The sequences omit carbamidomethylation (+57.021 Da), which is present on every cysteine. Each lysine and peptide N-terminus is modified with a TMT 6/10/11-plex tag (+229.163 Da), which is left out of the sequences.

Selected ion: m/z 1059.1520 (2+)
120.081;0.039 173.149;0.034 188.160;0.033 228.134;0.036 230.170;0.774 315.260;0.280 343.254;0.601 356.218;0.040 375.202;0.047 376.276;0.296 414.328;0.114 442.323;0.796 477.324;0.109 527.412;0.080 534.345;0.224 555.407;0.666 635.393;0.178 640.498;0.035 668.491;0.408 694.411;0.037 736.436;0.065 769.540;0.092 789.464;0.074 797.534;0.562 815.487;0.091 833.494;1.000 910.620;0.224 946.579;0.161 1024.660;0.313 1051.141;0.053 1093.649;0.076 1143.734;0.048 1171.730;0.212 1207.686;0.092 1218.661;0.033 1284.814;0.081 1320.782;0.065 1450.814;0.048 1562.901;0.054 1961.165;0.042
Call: LVLLELNFLPTTGTK
Probability: 0.99
Modified residues: only the fixed ones | Calculated mass: 2116.2913 Da | Source protein: 26S proteasome non-ATPase regulatory subunit 8 (PSMD8, P48556) | Protein positions: 121-135 | Protein's organism: Homo sapiens | Measured neutral mass: 2116.289 Da | Residues the ladder does not order: none
Fragment ions:
m/z 120.08: imm(F)
m/z 228.13: internal LN
m/z 230.17: intact tag
m/z 315.26: a1
m/z 343.25: b1
m/z 356.22: internal LLE
m/z 375.20: internal LNF
m/z 376.28: y1
m/z 414.33: a2
m/z 442.32: b2
m/z 477.32: y2
m/z 527.41: a3
m/z 534.35: y3
m/z 555.41: b3
m/z 635.39: y4
m/z 640.50: a4
m/z 668.49: b4
m/z 736.44: y5
m/z 769.54: a5
m/z 797.53: b5
m/z 815.49: y6-18
m/z 833.49: y6
m/z 910.62: b6
m/z 946.58: y7
m/z 1024.66: b7
m/z 1093.65: y8
m/z 1143.73: a8
m/z 1171.73: b8
m/z 1207.69: y9
m/z 1284.81: b9
m/z 1320.78: y10
m/z 1562.90: y12

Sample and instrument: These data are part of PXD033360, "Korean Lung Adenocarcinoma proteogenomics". The sample under study is from Homo sapiens. Experimental condition: material: lung tissue; clinical group: never-smoker lung adenocarcinoma without EGFR or ALK alteration; extract: tryptic peptides, high-pH reversed-phase fraction, global proteome; fraction: 8. Digestion enzyme: trypsin. The peptide ions were fragmented by HCD; the mass spectrometer was Q Exactive.